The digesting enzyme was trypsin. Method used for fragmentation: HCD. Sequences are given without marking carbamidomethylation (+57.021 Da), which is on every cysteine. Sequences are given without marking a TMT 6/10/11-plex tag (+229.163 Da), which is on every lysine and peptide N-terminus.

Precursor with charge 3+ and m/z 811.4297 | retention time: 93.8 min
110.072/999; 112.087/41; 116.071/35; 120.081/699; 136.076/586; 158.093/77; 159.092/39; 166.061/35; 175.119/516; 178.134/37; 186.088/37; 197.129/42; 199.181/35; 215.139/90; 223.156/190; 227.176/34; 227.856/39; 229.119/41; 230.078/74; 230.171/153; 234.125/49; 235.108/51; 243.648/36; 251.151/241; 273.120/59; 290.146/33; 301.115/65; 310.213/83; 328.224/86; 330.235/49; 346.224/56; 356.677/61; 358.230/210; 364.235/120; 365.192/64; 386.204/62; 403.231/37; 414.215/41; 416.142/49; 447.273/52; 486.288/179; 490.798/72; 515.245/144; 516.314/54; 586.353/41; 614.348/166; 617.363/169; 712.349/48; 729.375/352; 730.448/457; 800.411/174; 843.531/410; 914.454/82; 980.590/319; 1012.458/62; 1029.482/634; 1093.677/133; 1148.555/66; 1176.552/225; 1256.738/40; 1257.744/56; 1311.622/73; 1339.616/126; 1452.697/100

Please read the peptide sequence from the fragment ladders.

The neutral mass calculated from the precursor m/z 811.4297 and charge 3+ is 2431.267 Da.

y ladder as read from the C-terminus, with water plus a proton (19.018) as the base:
y1 175.119: +156.101 = R
y2 290.146: +115.027 = D
y3 403.231: +113.085 = L/I
y4 516.314: +113.083 = L/I
y5 617.363: +101.049 = T
y6 730.448: +113.085 = L/I
y7 843.531: +113.083 = L/I
y8 980.590: +137.059 = H
y9 1093.677: +113.087 = L/I
y10 1256.738: +163.061 = Y
From the last y ion to the intact peptide (MH+): 1175.54 = an unassigned stretch

b ions in order from the N-terminus, measured from a proton (1.007):
b1 358.230: +357.223 = Q with the terminal +229.16
b2 486.288: +128.058 = Q
b3 614.348: +128.060 = Q
b4 729.375: +115.027 = D
b5 800.411: +71.036 = A
b6 914.454: +114.043 = N
b7 1029.482: +115.028 = D
b8 1176.552: +147.070 = F
b9 1339.616: +163.064 = Y
b10 1452.697: +113.081 = L/I

The matched peptide is QQQDANDFYLHLLTLLDR, calculated mass 2431.270 Da. Caveat: nothing in these steps tells L from I.

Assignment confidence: 99%
Fragment matches: 110.072 [imm(H)], 112.087 [imm(R-NH3)], 120.081 [imm(F)], 136.076 [imm(Y)], 158.093 [y1-NH3], 175.119 [y1], 186.088 [internal AN], 197.129 [internal LT-H2O], 199.181 [internal LL-CO], 215.139 [internal LT], 223.156 [internal LH-CO], 227.176 [internal LL], 229.119 [internal LD], 230.078 [internal ND], 230.171 [whole tag], 251.151 [internal LH], 273.120 [y2-NH3], 290.146 [y2], 301.115 [internal DAN], 310.213 [internal LLT-H2O], 328.224 [internal LLT], 330.235 [a1], 358.230 [b1], 364.235 [internal LHL], 386.204 [y3-NH3], 403.231 [y3], 414.215 [internal YLH], 416.142 [internal DAND], 486.288 [b2], 490.798 [y8++], 516.314 [y4], 586.353 [a3], 614.348 [b3], 617.363 [y5], 712.349 [b4-NH3], 729.375 [b4], 730.448 [y6], 800.411 [b5], 843.531 [y7], 914.454 [b6], 980.590 [y8], 1012.458 [b7-NH3], 1029.482 [b7], 1093.677 [y9], 1148.555 [a8], 1176.552 [b8], 1256.738 [y10], 1257.744 [y10 isotope], 1311.622 [a9], 1339.616 [b9], 1452.697 [b10]